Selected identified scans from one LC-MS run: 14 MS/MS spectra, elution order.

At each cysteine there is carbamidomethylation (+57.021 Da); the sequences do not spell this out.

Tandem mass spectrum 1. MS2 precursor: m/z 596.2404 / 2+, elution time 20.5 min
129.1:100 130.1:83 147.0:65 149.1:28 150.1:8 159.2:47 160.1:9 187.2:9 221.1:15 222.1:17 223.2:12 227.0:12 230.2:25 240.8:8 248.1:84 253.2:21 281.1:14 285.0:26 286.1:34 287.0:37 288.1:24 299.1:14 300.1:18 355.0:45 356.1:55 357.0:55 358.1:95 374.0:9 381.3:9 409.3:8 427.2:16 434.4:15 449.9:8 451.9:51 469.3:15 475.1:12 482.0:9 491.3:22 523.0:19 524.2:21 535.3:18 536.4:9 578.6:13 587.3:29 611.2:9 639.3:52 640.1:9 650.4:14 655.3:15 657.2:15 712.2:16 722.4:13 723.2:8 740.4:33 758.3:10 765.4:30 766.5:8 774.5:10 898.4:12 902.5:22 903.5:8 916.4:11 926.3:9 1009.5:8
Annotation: 147.0: y1, 248.1: y2, 434.4: y3, 535.3: y4, 650.4: y5, 765.4: y6, 902.5: y7, 451.9: y7++, 427.2: b3, 657.2: b5, 758.3: b6, 129.1: y1-H2O, 230.2: y2-H2O, 524.2: b4-H2O, 639.3: b5-H2O, 926.3: b7-H2O, 587.3: precursor-H2O++, 159.2: imm. W, 640.1: b5-H2O isotope, 766.5: y6 isotope, 903.5: y7 isotope
Shortlist: {"ECHDDTWTK": "99%"}

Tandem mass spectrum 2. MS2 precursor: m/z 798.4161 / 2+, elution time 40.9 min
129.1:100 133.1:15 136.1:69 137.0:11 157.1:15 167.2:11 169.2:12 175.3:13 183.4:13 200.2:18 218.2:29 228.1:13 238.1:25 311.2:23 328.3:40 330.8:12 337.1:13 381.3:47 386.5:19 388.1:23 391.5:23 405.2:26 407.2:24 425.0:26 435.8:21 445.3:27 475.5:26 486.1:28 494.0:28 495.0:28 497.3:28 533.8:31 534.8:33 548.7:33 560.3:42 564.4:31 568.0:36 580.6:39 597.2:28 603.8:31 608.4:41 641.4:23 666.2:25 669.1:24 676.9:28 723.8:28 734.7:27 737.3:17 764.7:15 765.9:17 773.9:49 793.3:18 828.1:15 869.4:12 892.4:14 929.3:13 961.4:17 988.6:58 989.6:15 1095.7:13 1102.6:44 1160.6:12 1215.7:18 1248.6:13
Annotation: 218.2: y2, 381.3: y3, 988.6: y9, 734.7: y13++, 228.1: b2, 391.5: b3, 1102.6: b10, 1215.7: b11, 129.1: y1-H2O, 200.2: a2 or y2-H2O, 608.4: y5 or b5, 136.1: imm. Y, 989.6: y9 isotope
Shortlist: {"KVYGCPSPVNLYAK": "99%"}

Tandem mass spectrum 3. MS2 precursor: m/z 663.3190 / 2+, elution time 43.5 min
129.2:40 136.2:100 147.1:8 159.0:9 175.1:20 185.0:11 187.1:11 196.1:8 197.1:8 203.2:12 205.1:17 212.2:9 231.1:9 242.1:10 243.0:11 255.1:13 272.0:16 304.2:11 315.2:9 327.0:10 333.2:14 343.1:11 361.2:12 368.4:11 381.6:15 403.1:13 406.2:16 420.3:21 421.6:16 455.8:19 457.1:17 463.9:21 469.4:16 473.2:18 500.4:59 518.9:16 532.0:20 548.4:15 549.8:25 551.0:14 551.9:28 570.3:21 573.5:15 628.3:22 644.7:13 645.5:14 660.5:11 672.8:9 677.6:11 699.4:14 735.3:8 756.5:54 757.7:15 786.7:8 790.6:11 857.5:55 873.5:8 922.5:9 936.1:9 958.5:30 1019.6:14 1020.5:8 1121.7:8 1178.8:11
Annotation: 175.1: y1, 272.0: y2, 403.1: y3, 500.4: y4, 628.3: y5, 699.4: y6, 756.5: y7, 857.5: y8, 958.5: y9, 1121.7: y10, 1178.8: y11, 205.1: b2, 368.4: b3, 469.4: b4, 570.3: b5, 255.1: y2-NH3, 187.1: b2-H2O, 136.2: imm. Y, 757.7: y7 isotope
Shortlist: {"FGYTTGAQPMPR": "99%"}

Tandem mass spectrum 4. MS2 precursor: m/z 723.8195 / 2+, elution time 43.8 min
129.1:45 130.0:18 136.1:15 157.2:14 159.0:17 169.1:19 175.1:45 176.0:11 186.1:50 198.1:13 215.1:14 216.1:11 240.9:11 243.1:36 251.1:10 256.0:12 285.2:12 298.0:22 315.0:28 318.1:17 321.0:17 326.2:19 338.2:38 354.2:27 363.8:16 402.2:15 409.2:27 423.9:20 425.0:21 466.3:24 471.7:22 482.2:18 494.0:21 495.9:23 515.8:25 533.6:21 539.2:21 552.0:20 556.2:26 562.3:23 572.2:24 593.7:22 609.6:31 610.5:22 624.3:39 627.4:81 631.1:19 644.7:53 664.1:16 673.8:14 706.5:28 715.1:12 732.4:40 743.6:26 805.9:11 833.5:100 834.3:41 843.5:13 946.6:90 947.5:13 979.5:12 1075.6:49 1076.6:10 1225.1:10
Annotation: 175.1: y1, 338.2: y2, 409.2: y3, 572.2: y4, 732.4: y5, 833.5: y6, 946.6: y7, 1075.6: y8, 631.1: y10++, 157.2: y1-H2O, 169.1: b2-H2O, 354.2: b4-H2O, 159.0: a2, 136.1: imm. Y, 834.3: y6 isotope, 947.5: y7 isotope, 1076.6: y8 isotope
Shortlist: {"EGGQELTCYAYR": "99%"}

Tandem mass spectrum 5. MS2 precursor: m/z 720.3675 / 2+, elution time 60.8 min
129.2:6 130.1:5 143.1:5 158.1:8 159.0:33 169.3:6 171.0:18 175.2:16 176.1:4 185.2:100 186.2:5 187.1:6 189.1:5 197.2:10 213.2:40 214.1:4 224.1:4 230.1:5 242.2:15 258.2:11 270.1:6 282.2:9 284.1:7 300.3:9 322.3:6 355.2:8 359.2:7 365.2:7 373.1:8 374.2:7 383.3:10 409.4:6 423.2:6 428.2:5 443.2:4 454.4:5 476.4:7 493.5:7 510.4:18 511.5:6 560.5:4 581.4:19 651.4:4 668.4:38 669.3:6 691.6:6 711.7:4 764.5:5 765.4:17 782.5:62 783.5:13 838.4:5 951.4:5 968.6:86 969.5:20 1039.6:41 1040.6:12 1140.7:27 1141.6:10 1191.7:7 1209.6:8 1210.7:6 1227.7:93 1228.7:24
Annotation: 175.2: y1, 322.3: y2, 423.2: y3, 510.4: y4, 581.4: y5, 668.4: y6, 782.5: y7, 968.6: y8, 1039.6: y9, 1140.7: y10, 1227.7: y11, 213.2: b2, 300.3: b3, 158.1: y1-NH3, 651.4: y6-NH3, 764.5: y7-H2O, 765.4: y7-NH3, 1209.6: y11-H2O, 282.2: b3-H2O, 383.3: b4-H2O, 454.4: b5-H2O, 185.2: a2, 159.0: imm. W, 511.5: y4 isotope, 669.3: y6 isotope, 783.5: y7 isotope, 969.5: y8 isotope, 1040.6: y9 isotope, 1141.6: y10 isotope, 1228.7: y11 isotope
Shortlist: {"LVSTAWNSASTFR": "99%"}

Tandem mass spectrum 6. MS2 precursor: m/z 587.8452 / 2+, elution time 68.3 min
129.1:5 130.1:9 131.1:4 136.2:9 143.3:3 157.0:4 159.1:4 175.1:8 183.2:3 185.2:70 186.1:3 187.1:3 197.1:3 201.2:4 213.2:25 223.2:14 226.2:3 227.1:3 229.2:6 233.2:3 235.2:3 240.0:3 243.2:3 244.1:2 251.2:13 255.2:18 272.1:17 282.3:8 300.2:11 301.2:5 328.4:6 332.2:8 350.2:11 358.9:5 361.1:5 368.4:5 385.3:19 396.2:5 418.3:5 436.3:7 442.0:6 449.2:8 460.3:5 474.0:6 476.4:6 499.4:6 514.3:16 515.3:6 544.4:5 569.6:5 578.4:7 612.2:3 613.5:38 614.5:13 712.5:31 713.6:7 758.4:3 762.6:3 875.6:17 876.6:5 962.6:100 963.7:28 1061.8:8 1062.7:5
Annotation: 175.1: y1, 385.3: y3, 514.3: y4, 613.5: y5, 712.5: y6, 875.6: y7, 962.6: y8, 1061.8: y9, 213.2: b2, 300.2: b3, 255.2: y2-NH3, 368.4: y3-NH3, 282.3: b3-H2O, 544.4: b5-H2O, 185.2: a2, 272.1: y2 or a3, 136.2: imm. Y, 515.3: y4 isotope, 614.5: y5 isotope, 713.6: y6 isotope, 876.6: y7 isotope, 963.7: y8 isotope, 1062.7: y9 isotope
Shortlist: {"IVSYVVEIPR": "99%"}

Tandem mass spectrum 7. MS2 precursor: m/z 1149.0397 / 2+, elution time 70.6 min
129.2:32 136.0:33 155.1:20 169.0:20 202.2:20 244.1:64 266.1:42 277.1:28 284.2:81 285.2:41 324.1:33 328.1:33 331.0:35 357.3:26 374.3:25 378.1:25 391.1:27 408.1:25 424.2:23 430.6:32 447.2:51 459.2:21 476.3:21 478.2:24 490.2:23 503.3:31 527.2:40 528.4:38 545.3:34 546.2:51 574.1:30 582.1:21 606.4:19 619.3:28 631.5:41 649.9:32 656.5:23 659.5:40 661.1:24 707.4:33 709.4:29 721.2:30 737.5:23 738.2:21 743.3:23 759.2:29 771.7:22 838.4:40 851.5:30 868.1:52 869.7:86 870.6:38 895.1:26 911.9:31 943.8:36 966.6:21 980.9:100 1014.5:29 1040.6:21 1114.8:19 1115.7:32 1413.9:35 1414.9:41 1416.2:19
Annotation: 284.2: y2, 447.2: y3, 546.2: y4, 659.5: y5, 869.7: y7, 1114.8: y10, 1413.9: y13, 707.4: y13++, 737.5: b7, 129.2: y1-H2O, 266.1: y2-H2O, 851.5: y7-H2O, 606.4: y11-H2O++, 476.3: b5-H2O, 709.4: a7, 1040.6: y9-NH3 or a10, 870.6: y7 isotope
Shortlist: {"YDGASNEFPSDGSTPLLVYHK": "90%"}

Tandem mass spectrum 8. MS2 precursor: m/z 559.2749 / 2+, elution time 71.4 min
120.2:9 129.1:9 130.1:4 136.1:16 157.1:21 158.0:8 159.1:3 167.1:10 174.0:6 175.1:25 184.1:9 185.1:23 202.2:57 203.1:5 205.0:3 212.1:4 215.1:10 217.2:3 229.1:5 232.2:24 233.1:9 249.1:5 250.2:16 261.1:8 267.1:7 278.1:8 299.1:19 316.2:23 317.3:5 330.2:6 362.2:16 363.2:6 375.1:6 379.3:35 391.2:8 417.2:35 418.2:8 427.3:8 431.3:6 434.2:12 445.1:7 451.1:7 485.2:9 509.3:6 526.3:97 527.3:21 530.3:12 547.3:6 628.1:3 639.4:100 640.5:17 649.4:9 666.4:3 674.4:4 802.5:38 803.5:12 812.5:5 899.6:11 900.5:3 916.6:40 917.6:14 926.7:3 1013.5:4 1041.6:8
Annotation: 175.1: y1, 232.2: y2, 379.3: y3, 526.3: y4, 639.4: y5, 802.5: y6, 916.6: y7, 202.2: b2, 316.2: b3, 157.1: y1-H2O, 215.1: y2-NH3, 362.2: y3-NH3, 509.3: y4-NH3, 1013.5: y8-NH3, 184.1: b2-H2O, 185.1: b2-NH3, 299.1: b3-NH3, 120.2: imm. F, 136.1: imm. Y, 527.3: y4 isotope, 640.5: y5 isotope, 803.5: y6 isotope, 917.6: y7 isotope
Shortlist: {"SNNYLFFGR": "99%"}

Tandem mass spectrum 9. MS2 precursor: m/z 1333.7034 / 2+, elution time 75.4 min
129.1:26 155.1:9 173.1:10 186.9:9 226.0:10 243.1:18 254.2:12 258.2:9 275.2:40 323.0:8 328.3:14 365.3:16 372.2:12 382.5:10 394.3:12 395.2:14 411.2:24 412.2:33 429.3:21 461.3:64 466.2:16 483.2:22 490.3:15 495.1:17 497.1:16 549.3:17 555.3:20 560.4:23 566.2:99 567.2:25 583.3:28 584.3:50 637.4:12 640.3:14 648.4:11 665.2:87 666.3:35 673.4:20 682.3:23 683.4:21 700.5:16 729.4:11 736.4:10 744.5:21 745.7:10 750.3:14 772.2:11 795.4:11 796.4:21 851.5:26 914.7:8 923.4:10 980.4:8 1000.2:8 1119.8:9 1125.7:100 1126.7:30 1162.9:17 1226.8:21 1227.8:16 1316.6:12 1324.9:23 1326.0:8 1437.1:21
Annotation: 275.2: y2, 461.3: y4, 560.4: y5, 673.4: y6, 744.5: y7, 914.7: y9, 1125.7: y11, 1226.8: y12, 1119.8: y23++, 243.1: b2, 429.3: b4, 700.5: b7, 129.1: y1-H2O, 258.2: y2-NH3, 411.2: b4-H2O, 412.2: b4-NH3, 483.2: b5-NH3, 583.3: b6-H2O, 584.3: b6-NH3, 795.4: b8-H2O, 796.4: b8-NH3, 1324.9: precursor-H2O++, 745.7: y7 isotope, 1126.7: y11 isotope, 1227.8: y12 isotope
Shortlist: {"QNGEATVISDGGTPLTPNGIALVADKK": "90%"}

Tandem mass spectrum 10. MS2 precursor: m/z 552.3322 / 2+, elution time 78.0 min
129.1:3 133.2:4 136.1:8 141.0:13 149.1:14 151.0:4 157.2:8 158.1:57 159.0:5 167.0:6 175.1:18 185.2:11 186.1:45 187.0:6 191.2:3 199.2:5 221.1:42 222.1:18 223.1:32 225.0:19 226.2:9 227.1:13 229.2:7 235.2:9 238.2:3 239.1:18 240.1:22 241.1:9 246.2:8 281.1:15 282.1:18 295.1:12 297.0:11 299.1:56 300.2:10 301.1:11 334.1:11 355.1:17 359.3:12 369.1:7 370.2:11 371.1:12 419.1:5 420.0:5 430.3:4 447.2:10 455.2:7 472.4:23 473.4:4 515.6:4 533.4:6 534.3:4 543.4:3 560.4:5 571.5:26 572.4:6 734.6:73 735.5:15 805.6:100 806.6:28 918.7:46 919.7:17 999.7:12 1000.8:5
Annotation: 175.1: y1, 246.2: y2, 359.3: y3, 472.4: y4, 571.5: y5, 734.6: y6, 805.6: y7, 918.7: y8, 186.1: b2, 299.1: b3, 370.2: b4, 533.4: b5, 157.2: y1-H2O, 229.2: y2-NH3, 282.1: b3-NH3, 158.1: a2, 543.4: precursor-H2O++, 136.1: imm. Y, 473.4: y4 isotope, 572.4: y5 isotope, 735.5: y6 isotope, 806.6: y7 isotope, 919.7: y8 isotope
Shortlist: {"NALAYVILAR": "99%"}

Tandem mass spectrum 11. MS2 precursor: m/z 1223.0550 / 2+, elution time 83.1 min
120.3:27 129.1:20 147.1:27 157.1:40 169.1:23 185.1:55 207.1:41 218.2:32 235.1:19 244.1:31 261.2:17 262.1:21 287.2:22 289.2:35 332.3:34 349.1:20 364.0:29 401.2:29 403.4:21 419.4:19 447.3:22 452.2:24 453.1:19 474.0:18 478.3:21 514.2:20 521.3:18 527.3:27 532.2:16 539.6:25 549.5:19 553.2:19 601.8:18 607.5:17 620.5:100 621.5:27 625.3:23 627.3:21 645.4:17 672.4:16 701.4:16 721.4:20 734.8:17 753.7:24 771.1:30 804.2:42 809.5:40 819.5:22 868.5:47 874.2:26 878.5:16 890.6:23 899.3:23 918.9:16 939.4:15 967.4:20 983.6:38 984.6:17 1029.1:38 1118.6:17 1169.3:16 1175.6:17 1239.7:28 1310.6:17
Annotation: 147.1: y1, 218.2: y2, 289.2: y3, 452.2: y4, 620.5: y6, 721.4: y7, 868.5: y8, 983.6: y9, 1239.7: y12, 1310.6: y13, 185.1: b2, 332.3: b3, 419.4: b4, 809.5: b7, 129.1: y1-H2O, 401.2: b4-H2O, 1118.6: b10-NH3, 157.1: a2, 878.5: a8, 120.3: imm. F, 621.5: y6 isotope, 984.6: y9 isotope
Shortlist: {"AIFSFNEPDNAGQADM[Oxidation]TPAYAAK": "99%"}

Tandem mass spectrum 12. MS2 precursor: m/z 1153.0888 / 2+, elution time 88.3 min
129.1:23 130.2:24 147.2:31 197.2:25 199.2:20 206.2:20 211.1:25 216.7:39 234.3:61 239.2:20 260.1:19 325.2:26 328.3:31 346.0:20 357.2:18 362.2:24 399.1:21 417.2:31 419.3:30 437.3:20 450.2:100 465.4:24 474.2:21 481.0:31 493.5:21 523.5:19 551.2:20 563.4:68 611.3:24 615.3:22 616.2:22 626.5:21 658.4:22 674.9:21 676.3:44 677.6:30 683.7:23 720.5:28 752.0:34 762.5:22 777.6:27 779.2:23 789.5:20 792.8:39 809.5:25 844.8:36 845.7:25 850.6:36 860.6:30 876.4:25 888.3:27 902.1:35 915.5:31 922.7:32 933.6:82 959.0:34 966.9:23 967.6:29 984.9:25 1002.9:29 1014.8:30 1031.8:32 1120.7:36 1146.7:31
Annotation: 147.2: y1, 234.3: y2, 450.2: y4, 563.4: y5, 676.3: y6, 789.5: y7, 876.4: y8, 933.6: y9, 1146.7: y11, 130.2: y1-NH3, 658.4: y6-H2O, 615.3: b6-H2O, 915.5: b10-NH3, 357.2: a4
Shortlist: {"VGIDM[Oxidation]TAGGNVQNVGSILLTDSK": "90%"}

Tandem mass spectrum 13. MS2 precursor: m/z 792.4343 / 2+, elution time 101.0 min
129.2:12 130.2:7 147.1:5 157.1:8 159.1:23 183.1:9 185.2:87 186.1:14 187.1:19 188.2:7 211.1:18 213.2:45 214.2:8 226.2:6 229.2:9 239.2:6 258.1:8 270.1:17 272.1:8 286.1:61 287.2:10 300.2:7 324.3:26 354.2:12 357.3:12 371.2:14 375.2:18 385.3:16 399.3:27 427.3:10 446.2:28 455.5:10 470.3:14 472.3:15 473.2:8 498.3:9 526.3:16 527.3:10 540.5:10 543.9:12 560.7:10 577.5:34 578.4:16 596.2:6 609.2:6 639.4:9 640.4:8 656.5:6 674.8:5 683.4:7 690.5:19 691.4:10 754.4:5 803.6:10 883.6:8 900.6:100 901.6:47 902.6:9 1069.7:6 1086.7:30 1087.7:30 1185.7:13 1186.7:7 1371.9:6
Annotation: 147.1: y1, 375.2: y4, 446.2: y5, 577.5: y6, 690.5: y7, 803.6: y8, 900.6: y9, 1086.7: y10, 543.9: y10++, 1185.7: y11, 1371.9: y13, 213.2: b2, 270.1: b3, 399.3: b4, 498.3: b5, 129.2: y1-H2O, 300.2: y3-H2O, 357.3: y4-H2O, 883.6: y9-NH3, 1069.7: y10-NH3, 185.2: a2, 371.2: a4, 470.3: a5, 656.5: a6, 159.1: imm. W, 578.4: y6 isotope, 691.4: y7 isotope, 901.6: y9 isotope, 1186.7: y11 isotope
Shortlist: {"IVGEVWPLIMAGGNK": "99%"}

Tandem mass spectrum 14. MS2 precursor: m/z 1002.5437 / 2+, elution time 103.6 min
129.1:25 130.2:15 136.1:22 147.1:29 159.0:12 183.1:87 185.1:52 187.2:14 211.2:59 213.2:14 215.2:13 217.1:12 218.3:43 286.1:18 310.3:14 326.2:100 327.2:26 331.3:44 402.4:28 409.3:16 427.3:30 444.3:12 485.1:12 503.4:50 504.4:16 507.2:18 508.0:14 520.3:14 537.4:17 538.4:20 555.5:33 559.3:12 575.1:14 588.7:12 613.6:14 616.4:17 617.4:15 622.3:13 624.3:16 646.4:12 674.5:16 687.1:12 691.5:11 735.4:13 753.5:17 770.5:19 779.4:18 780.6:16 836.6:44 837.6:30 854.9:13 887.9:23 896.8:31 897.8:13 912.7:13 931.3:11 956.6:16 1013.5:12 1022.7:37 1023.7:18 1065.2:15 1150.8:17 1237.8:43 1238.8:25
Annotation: 147.1: y1, 218.3: y2, 331.3: y3, 402.4: y4, 503.4: y5, 616.4: y6, 836.6: y8, 1022.7: y9, 1237.8: y11, 896.8: y16++, 213.2: b2, 310.3: b3, 538.4: b5, 129.1: y1-H2O, 185.1: a2, 1150.8: y10 or b10-H2O, 136.1: imm. Y, 159.0: imm. W, 504.4: y5 isotope, 1023.7: y9 isotope, 1238.8: y11 isotope
Shortlist: {"IVPLDTQSQWGYITALAK": "99%"}

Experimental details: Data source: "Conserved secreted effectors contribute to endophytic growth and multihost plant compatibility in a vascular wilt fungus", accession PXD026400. Sample: Fusarium oxysporum f. sp. lycopersici 4287. The study looks for fungal effectors (Early Root Compatibility effectors) that Fusarium oxysporum secretes during early growth on host and non-host plant roots. Secreted proteins were profiled by LC-MS/MS from apoplastic fluid of infected tomato roots or from fungal culture filtrate. Only one run, likely a culture filtrate sample, is included here. Sample conditions: strain: 4287; extract: secreted proteins, 3 kDa cutoff concentrate, in-gel trypsin digest. Enzymatic digestion was performed using trypsin. Run on LTQ Orbitrap Elite. The fragment scans are low resolution (about ±0.5 m/z).